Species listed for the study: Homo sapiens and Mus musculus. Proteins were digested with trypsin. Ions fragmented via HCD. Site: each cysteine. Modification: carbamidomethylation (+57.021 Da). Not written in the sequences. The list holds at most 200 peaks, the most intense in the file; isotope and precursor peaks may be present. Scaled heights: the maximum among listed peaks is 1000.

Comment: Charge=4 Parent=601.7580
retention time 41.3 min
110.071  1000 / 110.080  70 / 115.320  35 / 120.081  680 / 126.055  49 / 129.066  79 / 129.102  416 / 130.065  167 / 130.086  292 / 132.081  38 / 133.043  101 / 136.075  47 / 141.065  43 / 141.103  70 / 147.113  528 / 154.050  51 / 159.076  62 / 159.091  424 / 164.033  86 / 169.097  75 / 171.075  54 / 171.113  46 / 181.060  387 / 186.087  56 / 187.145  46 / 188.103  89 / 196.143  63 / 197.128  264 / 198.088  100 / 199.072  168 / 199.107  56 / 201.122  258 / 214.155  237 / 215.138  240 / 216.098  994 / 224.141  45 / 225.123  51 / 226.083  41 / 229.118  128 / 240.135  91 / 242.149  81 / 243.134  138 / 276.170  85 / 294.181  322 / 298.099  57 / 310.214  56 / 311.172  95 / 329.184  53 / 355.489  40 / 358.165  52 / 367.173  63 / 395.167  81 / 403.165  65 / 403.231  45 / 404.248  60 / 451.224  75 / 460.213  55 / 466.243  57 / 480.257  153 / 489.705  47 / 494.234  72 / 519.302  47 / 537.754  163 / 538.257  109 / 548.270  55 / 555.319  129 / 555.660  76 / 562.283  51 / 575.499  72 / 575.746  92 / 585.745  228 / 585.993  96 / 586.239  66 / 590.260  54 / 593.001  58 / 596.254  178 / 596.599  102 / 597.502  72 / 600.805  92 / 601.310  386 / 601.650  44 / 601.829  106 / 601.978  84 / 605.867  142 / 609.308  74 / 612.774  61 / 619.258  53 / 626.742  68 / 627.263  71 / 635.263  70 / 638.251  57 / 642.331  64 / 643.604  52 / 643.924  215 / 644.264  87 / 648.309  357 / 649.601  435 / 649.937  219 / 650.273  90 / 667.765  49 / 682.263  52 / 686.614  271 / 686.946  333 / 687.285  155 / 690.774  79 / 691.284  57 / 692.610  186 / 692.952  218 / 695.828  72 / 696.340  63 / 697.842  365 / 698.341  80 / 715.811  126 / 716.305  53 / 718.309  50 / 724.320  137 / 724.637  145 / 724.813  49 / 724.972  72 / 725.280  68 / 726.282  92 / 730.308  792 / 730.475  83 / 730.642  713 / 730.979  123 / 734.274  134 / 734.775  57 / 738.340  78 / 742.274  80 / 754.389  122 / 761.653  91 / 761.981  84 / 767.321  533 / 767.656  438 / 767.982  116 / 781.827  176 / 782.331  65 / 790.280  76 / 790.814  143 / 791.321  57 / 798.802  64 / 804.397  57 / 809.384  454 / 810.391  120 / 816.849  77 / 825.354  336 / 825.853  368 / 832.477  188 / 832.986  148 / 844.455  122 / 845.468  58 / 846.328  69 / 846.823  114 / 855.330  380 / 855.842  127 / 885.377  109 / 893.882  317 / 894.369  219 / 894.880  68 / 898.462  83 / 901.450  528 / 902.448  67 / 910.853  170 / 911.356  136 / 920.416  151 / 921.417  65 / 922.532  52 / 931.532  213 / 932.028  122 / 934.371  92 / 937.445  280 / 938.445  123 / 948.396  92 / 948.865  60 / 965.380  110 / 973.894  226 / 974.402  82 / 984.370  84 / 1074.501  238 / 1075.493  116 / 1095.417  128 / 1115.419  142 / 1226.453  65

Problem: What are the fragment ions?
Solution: 110.071 = Imm-H, 120.081 = Imm-F, 129.102 = y1-H2O, 130.086 = y1-NH3, 133.043 = Imm-C(cam), 147.113 = y1, 159.091 = Imm-W, 188.103 = a2, 198.088 = b2-H2O, 199.072 = b2-NH3, 214.155 = int QL-CO, 215.138 = int LE-CO, 216.098 = b2, 225.123 = int LE-H2O, 242.149 = int QL, 243.134 = int LE, 276.170 = y2-H2O, 294.181 = y2, 311.172 = b3-H2O, 329.184 = b3, 403.165 = int LEC, 460.213 = y7-H2O²⁺, 480.257 = y3, 537.754 = y8²⁺, 538.257 = y8²⁺ M+1, 596.254 = y14³⁺, 597.502 = precursor-NH3⁴⁺, 609.308 = y4, 649.601 = y15³⁺, 649.937 = y15³⁺ M+1, 650.273 = y15³⁺ M+2, 692.610 = y16³⁺, 715.811 = y11-NH3²⁺, 724.320 = y11²⁺, 725.280 = b12-H2O²⁺, 730.308 = y17³⁺, 730.642 = y17³⁺ M+1, 730.979 = y17³⁺ M+2, 738.340 = y5, 781.827 = y12²⁺, 782.331 = y12²⁺ M+1, 809.384 = y6, 810.391 = y6 M+1, 816.849 = y13-NH3²⁺, 825.354 = y13²⁺, 825.853 = y13²⁺ M+1, 885.377 = y14-NH3²⁺, 893.882 = y14²⁺, 920.416 = y7-NH3, 921.417 = y7-NH3 M+1, 937.445 = y7, 938.445 = y7 M+1, 965.380 = y15-NH3²⁺, 973.894 = y15²⁺, 974.402 = y15²⁺ M+1, 1074.501 = y8

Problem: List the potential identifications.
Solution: SQLECHSDQNMHQAEEWFK (confidence 99%)

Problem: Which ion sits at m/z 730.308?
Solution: The signal at m/z 730.308 corresponds to y17³⁺, namely the last 17 residues (LECHSDQNMHQAEEWFK), charge 3+.

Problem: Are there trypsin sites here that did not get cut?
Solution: No missed sites.

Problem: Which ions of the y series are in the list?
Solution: y1, y2, y3, y4, y5, y6, y7, y8, y11, y12, y13, y14, y15, y16 and y17.

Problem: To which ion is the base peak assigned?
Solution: At m/z 110.071: Imm-H, corresponding to the immonium ion of histidine.